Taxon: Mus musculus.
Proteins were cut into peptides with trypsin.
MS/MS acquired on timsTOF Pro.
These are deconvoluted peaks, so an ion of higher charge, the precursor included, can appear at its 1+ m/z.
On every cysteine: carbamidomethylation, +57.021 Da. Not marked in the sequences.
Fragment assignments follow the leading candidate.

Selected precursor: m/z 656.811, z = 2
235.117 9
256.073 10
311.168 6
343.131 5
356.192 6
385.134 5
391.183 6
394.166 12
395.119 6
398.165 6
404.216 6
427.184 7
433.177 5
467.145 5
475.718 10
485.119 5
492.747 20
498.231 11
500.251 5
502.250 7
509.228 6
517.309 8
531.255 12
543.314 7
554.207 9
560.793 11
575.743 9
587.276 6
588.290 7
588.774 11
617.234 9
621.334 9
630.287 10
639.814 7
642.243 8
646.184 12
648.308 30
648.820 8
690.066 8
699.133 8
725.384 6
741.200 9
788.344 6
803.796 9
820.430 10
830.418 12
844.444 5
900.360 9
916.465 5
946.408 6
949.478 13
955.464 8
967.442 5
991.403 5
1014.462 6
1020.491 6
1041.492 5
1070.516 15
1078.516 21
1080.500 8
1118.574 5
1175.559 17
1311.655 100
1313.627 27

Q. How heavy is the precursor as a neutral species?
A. Multiplying (m/z − 1.00728) by 2 gives a neutral mass of 1311.607 Da.

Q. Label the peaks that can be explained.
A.
mz,ion
621.334,y5
311.168,y5 2+
820.430,y7
949.478,y8
1078.516,y9
1175.559,y10
588.290,y10 2+
235.117,b2
531.255,y9-NH3 2+
648.308,parent-NH3 2+
427.184,PEEA internal

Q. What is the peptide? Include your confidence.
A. HPEEAQFLGER
Confidence: 90%